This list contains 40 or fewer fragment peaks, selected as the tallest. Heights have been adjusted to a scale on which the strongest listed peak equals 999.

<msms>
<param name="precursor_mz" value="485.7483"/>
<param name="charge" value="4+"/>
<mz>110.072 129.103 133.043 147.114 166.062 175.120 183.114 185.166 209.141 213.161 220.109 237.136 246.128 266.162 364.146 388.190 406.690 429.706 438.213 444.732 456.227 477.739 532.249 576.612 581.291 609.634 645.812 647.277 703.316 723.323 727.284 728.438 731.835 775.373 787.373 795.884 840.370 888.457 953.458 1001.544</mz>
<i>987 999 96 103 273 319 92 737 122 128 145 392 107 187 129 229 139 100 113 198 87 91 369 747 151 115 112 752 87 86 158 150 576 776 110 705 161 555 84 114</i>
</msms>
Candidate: IVHKGDEC[+57.0215]ILKDNNER
Assignment confidence: 0.99
Formula: C80H134N26O28S; Monoisotopic mass: 1938.9582 Da; Precursor error: +3.1 ppm; From protein: Desmoplakin (DSP, P15924); Residues: 475-490; Protein's organism: Homo sapiens; Stretches of unproven order: G5-D6, N13-E15
Ions assigned:
110.072	immonium H
133.043	immonium C(cam)
175.120	y1
185.166	a2
209.141	int. VH-CO
213.161	b2
237.136	int. VH
266.162	int. HK
388.190	y6^2
438.213	int. HKGD
444.732	y7^2
532.249	y4
576.612	y14^3
581.291	y9^2
609.634	y15^3
645.812	y10^2
647.277	y5
723.323	y12-NH3^2
731.835	y12^2
775.373	y6
787.373	y13-NH3^2
795.884	y13^2
888.457	y7
1001.544	y8

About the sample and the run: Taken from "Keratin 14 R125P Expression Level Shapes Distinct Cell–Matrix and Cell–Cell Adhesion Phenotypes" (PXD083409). Sample source (organism): Homo sapiens. Experimental condition: material: integrin adhesion complexes from keratinocytes; time: 72 h culture; extract: DTBP-crosslinked integrin adhesion complex isolation, in-gel trypsin digestion. Proteolysis: trypsin. What were the spectra measured on? Q Exactive HF.